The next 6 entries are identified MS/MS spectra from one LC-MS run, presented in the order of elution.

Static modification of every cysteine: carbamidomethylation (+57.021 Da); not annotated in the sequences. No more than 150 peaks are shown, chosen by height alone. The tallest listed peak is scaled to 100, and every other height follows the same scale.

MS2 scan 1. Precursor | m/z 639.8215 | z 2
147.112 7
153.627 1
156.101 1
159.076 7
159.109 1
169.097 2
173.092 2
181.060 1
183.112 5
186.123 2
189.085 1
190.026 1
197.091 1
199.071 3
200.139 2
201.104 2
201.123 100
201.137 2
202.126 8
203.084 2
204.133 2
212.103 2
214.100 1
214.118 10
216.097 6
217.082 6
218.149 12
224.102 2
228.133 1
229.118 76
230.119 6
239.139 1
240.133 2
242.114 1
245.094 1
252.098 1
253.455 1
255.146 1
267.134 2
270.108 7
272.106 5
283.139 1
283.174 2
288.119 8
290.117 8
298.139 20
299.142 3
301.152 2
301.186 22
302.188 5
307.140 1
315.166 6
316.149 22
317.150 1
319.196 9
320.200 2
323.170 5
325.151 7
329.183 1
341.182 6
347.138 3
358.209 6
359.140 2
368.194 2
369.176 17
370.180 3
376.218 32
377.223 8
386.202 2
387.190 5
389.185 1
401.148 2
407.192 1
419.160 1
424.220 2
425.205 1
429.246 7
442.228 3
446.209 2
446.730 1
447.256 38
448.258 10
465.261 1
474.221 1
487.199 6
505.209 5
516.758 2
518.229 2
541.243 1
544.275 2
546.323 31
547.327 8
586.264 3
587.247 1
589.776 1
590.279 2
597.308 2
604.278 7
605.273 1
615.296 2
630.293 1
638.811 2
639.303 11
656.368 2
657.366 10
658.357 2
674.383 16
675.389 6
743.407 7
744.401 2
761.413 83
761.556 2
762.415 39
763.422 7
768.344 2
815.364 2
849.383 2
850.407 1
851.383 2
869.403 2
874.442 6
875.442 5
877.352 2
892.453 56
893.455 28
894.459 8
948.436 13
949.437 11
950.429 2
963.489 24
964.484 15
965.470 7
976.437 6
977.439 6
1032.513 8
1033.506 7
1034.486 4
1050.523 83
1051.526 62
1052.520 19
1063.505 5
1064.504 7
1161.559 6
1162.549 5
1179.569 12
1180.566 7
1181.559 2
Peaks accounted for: 147.11 (y1); 218.15 (y2); 319.20 (y3); 376.22 (y4); 447.26 (y5); 546.32 (y6); 674.38 (y7); 761.41 (y8); 892.45 (y9); 446.73 (y9(2+)); 963.49 (y10); 1050.52 (y11); 1179.57 (y12); 229.12 (b2); 316.15 (b3); 387.19 (b4); 518.23 (b5); 200.14 (y2-18); 301.19 (y3-18); 358.21 (y4-18); 429.25 (y5-18); 656.37 (y7-18); 329.18 (y7-17(2+)); 743.41 (y8-18); 874.44 (y9-18); 1032.51 (y11-18); 516.76 (y11-18(2+)); 1161.56 (y12-18); 298.14 (b3-18); 369.18 (b4-18); 587.25 (b6-18); 815.36 (b8-17); 201.12 (a2); 159.08 (int. SA); 173.09 (int. TA); 189.09 (int. ES-28); 199.07 (int. ES-18); 203.08 (int. AM); 216.10 (int. SQ); 217.08 (int. ES); 228.13 (int. QV); 270.11 (int. ESA-18); 272.11 (int. SAM-18); 288.12 (int. ESA); 290.12 (int. SAM); 301.15 (int. AGTA); 315.17 (int. SQV); 347.14 (int. MSQ); 386.20 (int. SQVA); 419.16 (int. ESAM); 446.21 (int. MSQV); 202.13 (a2 isotope); 230.12 (b2 isotope); 299.14 (b3-18 isotope); 302.19 (y3-18 isotope); 317.15 (b3 isotope); 320.20 (y3 isotope); 370.18 (b4-18 isotope); 377.22 (y4 isotope); 448.26 (y5 isotope); 547.33 (y6 isotope); 675.39 (y7 isotope); 762.42 (y8 isotope); 763.42 (y8 2nd isotope); 875.44 (y9-18 isotope); 893.46 (y9 isotope); 894.46 (y9 2nd isotope); 1051.53 (y11 isotope); 1052.52 (y11 2nd isotope); 1180.57 (y12 isotope)
Assignment: VESAMSQVAGTAK
Confidence: 0.99
Lower-ranked matches: none found
Error: -0.1 ppm
Matched intensity: 80%
Cleavages seen: 12 of 12
From protein: Large ribosomal subunit protein uL11 (rplK, P62432)
Position in protein: 121-133
Residues the ladder does not order: none

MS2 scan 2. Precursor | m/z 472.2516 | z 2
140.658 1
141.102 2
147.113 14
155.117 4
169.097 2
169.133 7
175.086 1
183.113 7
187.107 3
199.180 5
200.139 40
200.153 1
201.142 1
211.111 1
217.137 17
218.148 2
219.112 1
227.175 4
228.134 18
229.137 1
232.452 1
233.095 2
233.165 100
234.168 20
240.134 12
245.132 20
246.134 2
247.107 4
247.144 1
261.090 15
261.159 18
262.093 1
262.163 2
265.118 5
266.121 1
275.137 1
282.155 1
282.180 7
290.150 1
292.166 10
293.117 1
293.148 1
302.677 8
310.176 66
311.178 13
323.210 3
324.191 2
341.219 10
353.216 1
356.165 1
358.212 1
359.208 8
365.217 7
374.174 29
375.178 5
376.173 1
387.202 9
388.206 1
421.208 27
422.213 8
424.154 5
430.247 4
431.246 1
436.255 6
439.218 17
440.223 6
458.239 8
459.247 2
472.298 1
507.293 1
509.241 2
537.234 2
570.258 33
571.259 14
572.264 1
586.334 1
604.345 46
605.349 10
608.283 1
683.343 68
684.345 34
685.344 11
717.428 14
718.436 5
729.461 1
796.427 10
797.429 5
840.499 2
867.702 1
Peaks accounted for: 147.11 (y1); 310.18 (y2); 439.22 (y3); 570.26 (y4); 683.34 (y5); 796.43 (y6); 261.16 (b2); 292.17 (y2-18); 293.15 (y2-17); 421.21 (y3-18); 233.17 (a2); 199.18 (int. II-28); 217.14 (int. IM-28); 227.18 (int. II); 233.10 (int. ME-28); 245.13 (int. IM); 261.09 (int. ME); 356.17 (int. IME-18); 374.17 (int. IME); 424.15 (int. MEY); 537.23 (int. IMEY); 234.17 (a2 isotope); 246.13 (int. IM isotope); 262.09 (int. ME isotope); 262.16 (b2 isotope); 311.18 (y2 isotope); 375.18 (int. IME isotope); 422.21 (y3-18 isotope); 440.22 (y3 isotope); 571.26 (y4 isotope); 572.26 (y4 2nd isotope); 684.35 (y5 isotope); 685.34 (y5 2nd isotope); 797.43 (y6 isotope)
Assignment: FIIMEYK
Confidence: 0.99
Lower-ranked matches: none found
Error: +0.2 ppm
Matched intensity: 67%
Cleavages seen: 6 of 6
From protein: Probable cytosol aminopeptidase (pepA, Q6MH10)
Position in protein: 245-251
Residues the ladder does not order: none
Likely also present: NLLPAAFAK, charge 2, m/z 472.78; its peaks: 218.15 (y2); 228.13 (b2); 341.22 (b3); 365.22 (y3); 436.26 (y4); 507.29 (y5); 604.35 (y6); 717.43 (y7)

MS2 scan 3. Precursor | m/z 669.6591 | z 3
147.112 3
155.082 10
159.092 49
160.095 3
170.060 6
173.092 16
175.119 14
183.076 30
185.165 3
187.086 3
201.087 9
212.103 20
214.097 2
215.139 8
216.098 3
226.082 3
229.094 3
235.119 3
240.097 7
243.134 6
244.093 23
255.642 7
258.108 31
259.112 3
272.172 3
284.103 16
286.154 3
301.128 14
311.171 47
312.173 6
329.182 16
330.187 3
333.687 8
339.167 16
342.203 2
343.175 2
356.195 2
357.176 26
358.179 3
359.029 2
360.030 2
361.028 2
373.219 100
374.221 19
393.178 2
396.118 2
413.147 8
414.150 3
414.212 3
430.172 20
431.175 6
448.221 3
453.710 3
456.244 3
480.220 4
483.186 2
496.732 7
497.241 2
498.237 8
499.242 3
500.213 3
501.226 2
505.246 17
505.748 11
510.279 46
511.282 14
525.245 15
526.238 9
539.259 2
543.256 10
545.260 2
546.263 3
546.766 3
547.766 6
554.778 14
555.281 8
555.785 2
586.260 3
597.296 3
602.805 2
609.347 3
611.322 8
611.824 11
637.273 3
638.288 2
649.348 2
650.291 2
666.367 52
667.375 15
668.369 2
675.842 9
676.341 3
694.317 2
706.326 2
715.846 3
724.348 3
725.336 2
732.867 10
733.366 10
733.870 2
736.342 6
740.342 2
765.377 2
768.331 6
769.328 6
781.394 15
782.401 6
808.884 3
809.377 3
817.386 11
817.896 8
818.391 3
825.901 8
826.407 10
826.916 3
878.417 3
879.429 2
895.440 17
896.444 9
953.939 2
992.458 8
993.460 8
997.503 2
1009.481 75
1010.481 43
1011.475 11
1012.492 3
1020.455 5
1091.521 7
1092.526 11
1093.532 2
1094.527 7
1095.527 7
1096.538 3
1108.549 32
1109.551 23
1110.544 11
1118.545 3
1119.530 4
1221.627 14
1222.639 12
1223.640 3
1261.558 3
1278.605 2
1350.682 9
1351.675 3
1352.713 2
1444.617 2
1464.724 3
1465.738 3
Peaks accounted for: 175.12 (y1); 373.22 (y3); 510.28 (y4); 255.64 (y4(2+)); 609.35 (y5); 666.37 (y6); 333.69 (y6(2+)); 781.39 (y7); 895.44 (y8); 448.22 (y8(2+)); 1009.48 (y9); 505.25 (y9(2+)); 1108.55 (y10); 554.78 (y10(2+)); 1221.63 (y11); 611.32 (y11(2+)); 1350.68 (y12); 675.84 (y12(2+)); 1464.72 (y13); 732.87 (y13(2+)); 825.90 (y14(2+)); 201.09 (b2); 258.11 (b3); 357.18 (b4); 543.26 (b5); 356.20 (y3-17); 649.35 (y6-17); 878.42 (y8-17); 992.46 (y9-17); 496.73 (y9-17(2+)); 1091.52 (y10-17); 546.26 (y10-17(2+)); 602.81 (y11-17(2+)); 724.35 (y13-17(2+)); 817.39 (y14-17(2+)); 183.08 (b2-18); 240.10 (b3-18); 339.17 (b4-18); 525.25 (b5-18); 768.33 (b7-18); 1094.53 (b10-18); 808.88 (b15-18(2+)); 173.09 (a2); 329.18 (a4); 215.14 (int. EL-28); 216.10 (int. NE-28); 226.08 (int. NE-18); 229.09 (int. NN); 235.12 (int. HP); 243.13 (int. EL); 244.09 (int. NE); 286.15 (int. VW); 301.13 (int. WN); 342.20 (int. ELV); 343.18 (int. GVW); 414.21 (int. AGVW); 430.17 (int. WNE); 456.24 (int. NELV); 159.09 (imm. W); 160.10 (imm. W isotope); 259.11 (b3 isotope); 330.19 (a4 isotope); 358.18 (b4 isotope); 374.22 (y3 isotope); 431.18 (int. WNE isotope); 505.75 (y9(2+) isotope); 511.28 (y4 isotope); 546.77 (y10-17(2+) isotope); 555.28 (y10(2+) isotope); 555.79 (y10(2+) 2nd isotope); 611.82 (y11(2+) isotope); 667.38 (y6 isotope); 676.34 (y12(2+) isotope); 733.37 (y13(2+) isotope); 733.87 (y13(2+) 2nd isotope); 769.33 (b7-18 isotope); 782.40 (y7 isotope); 826.41 (y14(2+) isotope); 826.92 (y14(2+) 2nd isotope); 896.44 (y8 isotope); 993.46 (y9-17 isotope); 1010.48 (y9 isotope); 1011.48 (y9 2nd isotope); 1095.53 (b10-18 isotope); 1096.54 (b10-18 2nd isotope); 1109.55 (y10 isotope); 1222.64 (y11 isotope); 1223.64 (y11 2nd isotope); 1351.68 (y12 isotope); 1465.74 (y13 isotope)
Assignment: EAGVWNELVNNDGVHPTR
Confidence: 0.99
Lower-ranked matches: none found
Error: -2.6 ppm
Matched intensity: 79%
Cleavages seen: 15 of 17
From protein: PA14 domain-containing protein (Bd3184, Q6MIH4)
Position in protein: 182-199
Residues the ladder does not order: E1-A2, P16-T17

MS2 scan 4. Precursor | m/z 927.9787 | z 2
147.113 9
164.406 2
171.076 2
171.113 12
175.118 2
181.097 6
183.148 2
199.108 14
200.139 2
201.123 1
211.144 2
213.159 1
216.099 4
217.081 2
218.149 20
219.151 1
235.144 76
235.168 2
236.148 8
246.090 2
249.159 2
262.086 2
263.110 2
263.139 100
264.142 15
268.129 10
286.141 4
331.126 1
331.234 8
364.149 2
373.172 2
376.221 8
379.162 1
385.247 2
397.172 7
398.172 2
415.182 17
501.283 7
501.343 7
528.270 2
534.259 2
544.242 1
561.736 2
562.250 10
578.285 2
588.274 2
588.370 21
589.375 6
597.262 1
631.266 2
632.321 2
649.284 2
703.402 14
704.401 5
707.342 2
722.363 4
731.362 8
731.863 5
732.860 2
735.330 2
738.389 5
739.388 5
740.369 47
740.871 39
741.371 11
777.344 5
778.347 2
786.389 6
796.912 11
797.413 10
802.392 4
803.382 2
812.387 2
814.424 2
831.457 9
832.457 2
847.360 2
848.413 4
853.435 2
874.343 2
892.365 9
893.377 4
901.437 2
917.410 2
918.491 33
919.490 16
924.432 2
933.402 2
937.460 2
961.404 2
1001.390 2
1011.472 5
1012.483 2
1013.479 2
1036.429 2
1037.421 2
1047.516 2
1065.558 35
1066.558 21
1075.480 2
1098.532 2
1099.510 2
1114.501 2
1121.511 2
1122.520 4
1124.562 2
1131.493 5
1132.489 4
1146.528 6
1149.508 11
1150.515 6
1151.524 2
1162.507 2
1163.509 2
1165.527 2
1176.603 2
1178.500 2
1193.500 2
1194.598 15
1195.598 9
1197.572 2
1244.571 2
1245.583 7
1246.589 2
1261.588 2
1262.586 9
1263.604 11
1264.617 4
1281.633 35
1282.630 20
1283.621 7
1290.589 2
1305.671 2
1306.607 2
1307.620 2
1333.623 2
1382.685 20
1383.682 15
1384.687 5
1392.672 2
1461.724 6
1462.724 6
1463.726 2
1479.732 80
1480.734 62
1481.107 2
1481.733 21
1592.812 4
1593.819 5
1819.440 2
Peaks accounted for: 147.11 (y1); 218.15 (y2); 331.23 (y3); 501.34 (y5); 588.37 (y6); 703.40 (y7); 831.46 (y8); 918.49 (y9); 1065.56 (y10); 1194.60 (y11); 1281.63 (y12); 1382.69 (y13); 1479.73 (y14); 740.37 (y14(2+)); 1592.81 (y15); 796.91 (y15(2+)); 263.14 (b2); 376.22 (b3); 937.46 (b8); 200.14 (y2-18); 201.12 (y2-17); 814.42 (y8-17); 632.32 (y12-18(2+)); 1461.72 (y14-18); 731.36 (y14-18(2+)); 235.14 (a2); 171.11 (int. GL); 181.10 (int. PT-18); 183.15 (int. LP-28); 199.11 (int. PT); 211.14 (int. LP); 216.10 (int. SQ); 217.08 (int. SE); 268.13 (int. PTS-18); 286.14 (int. PTS); 331.13 (int. SQD); 364.15 (int. SEF); 373.17 (int. DSGL); 415.18 (int. PTSE); 562.25 (int. PTSEF); 649.28 (int. PTSEFS); 219.15 (y2 isotope); 236.15 (a2 isotope); 264.14 (b2 isotope); 589.38 (y6 isotope); 704.40 (y7 isotope); 731.86 (y14-18(2+) isotope); 740.87 (y14(2+) isotope); 741.37 (y14(2+) 2nd isotope); 797.41 (y15(2+) isotope); 832.46 (y8 isotope); 919.49 (y9 isotope); 1066.56 (y10 isotope); 1195.60 (y11 isotope); 1282.63 (y12 isotope); 1383.68 (y13 isotope); 1384.69 (y13 2nd isotope); 1462.72 (y14-18 isotope); 1463.73 (y14-18 2nd isotope); 1480.73 (y14 isotope); 1481.73 (y14 2nd isotope); 1593.82 (y15 isotope)
Assignment: VYLPTSEFSQDSGLIAK
Confidence: 0.99
Lower-ranked matches: none found
Error: +0.9 ppm
Matched intensity: 78%
Cleavages seen: 14 of 16
From protein: Uncharacterized protein (Bd2359, Q6MKM9)
Position in protein: 135-151
Residues the ladder does not order: V1-Y2, G13-L14

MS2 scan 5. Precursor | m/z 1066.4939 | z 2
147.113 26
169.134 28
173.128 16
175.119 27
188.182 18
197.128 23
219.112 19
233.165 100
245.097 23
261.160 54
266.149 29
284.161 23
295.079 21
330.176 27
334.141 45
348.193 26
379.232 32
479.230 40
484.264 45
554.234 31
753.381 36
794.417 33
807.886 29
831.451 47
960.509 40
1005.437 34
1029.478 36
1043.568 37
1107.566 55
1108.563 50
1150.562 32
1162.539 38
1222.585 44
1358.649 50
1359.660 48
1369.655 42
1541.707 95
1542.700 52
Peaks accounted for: 175.12 (y1); 484.26 (y4); 831.45 (y7); 1107.57 (y9); 1222.59 (y10); 1369.66 (y11); 1541.71 (y13); 261.16 (b2); 330.18 (y3-17); 233.17 (a2); 348.19 (int. SFI); 1108.56 (y9 isotope); 1542.70 (y13 isotope)
Assignment: FLNDTGDFDFESFIHTAR
Confidence: 0.90
Lower-ranked matches: none found
Error: +4.0 ppm
Matched intensity: 46%
Cleavages seen: 8 of 17
From protein: Vitamin B12-dependent ribonucleotide reductase (nrdJ, Q6MNP6)
Position in protein: 399-416
Residues the ladder does not order: F1-L2, N3-T5, G6-D7, F10-E11, S12-I14, H15-A17

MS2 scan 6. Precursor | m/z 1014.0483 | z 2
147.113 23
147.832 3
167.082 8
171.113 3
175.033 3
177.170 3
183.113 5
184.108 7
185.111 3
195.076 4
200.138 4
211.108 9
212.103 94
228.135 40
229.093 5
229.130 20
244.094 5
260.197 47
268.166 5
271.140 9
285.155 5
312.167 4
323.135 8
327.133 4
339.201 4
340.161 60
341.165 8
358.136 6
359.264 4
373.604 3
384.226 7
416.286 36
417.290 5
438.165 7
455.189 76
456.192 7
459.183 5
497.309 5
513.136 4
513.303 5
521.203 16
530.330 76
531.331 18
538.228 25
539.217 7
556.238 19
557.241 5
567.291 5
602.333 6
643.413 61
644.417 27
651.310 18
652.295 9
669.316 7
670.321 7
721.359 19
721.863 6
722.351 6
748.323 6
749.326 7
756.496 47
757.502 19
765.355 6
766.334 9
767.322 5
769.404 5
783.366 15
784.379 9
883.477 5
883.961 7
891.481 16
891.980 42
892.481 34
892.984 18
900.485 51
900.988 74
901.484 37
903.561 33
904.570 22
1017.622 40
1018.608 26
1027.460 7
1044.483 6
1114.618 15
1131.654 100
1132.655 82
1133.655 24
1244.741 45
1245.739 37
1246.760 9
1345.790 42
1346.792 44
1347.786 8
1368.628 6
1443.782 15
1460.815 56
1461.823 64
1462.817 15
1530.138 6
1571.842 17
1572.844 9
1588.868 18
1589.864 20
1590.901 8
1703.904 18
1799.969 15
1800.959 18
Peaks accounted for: 147.11 (y1); 260.20 (y2); 359.26 (y3); 416.29 (y4); 530.33 (y5); 643.41 (y6); 756.50 (y7); 903.56 (y8); 1017.62 (y9); 1131.65 (y10); 1244.74 (y11); 1345.79 (y12); 1460.82 (y13); 1588.87 (y14); 1799.97 (y16); 900.49 (y16(2+)); 228.14 (b2); 567.29 (b5); 783.37 (b7); 513.30 (y5-17); 1114.62 (y10-17); 1443.78 (y13-17); 1571.84 (y14-17); 891.48 (y16-18(2+)); 891.98 (y16-17(2+)); 211.11 (b2-17); 765.36 (b7-18); 766.33 (b7-17); 200.14 (a2); 184.11 (int. NP-28); 212.10 (int. NP); 229.09 (int. NN); 244.09 (int. QD); 271.14 (int. NGV); 285.16 (int. LNG); 340.16 (int. PNQ); 358.14 (int. NQD); 384.23 (int. LNGV); 455.19 (int. PNQD); 459.18 (int. NQDT); 556.24 (int. PNQDT); 341.17 (int. PNQ isotope); 417.29 (y4 isotope); 456.19 (int. PNQD isotope); 531.33 (y5 isotope); 557.24 (int. PNQDT isotope); 644.42 (y6 isotope); 757.50 (y7 isotope); 892.48 (y16-17(2+) isotope); 892.98 (y16-17(2+) 2nd isotope); 900.99 (y16(2+) isotope); 901.48 (y16(2+) 2nd isotope); 904.57 (y8 isotope); 1132.66 (y10 isotope); 1133.66 (y10 2nd isotope); 1245.74 (y11 isotope); 1346.79 (y12 isotope); 1347.79 (y12 2nd isotope); 1461.82 (y13 isotope); 1462.82 (y13 2nd isotope); 1572.84 (y14-17 isotope); 1589.86 (y14 isotope); 1800.96 (y16 isotope)
Assignment: LNPNQDTINNFLLNGVIK
Confidence: 0.99
Lower-ranked matches: none found
Error: -1.3 ppm
Matched intensity: 83%
Cleavages seen: 15 of 17
From protein: Uncharacterized protein (B9G79_12825, A0A1Z3NAB2)
Position in protein: 91-108
Residues the ladder does not order: L1-N2, P3-N4

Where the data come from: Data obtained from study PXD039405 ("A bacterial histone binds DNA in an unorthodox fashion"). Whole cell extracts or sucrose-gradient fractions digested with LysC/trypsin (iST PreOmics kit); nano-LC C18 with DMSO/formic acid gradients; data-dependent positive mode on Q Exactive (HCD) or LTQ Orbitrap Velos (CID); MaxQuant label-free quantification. The sample: organism: Bdellovibrio bacteriovorus; material: cells; extract: whole cell extract; method: Q Exactive, HCD, 120 min gradient. Digest: trypsin. The spectra were recorded with HCD fragmentation.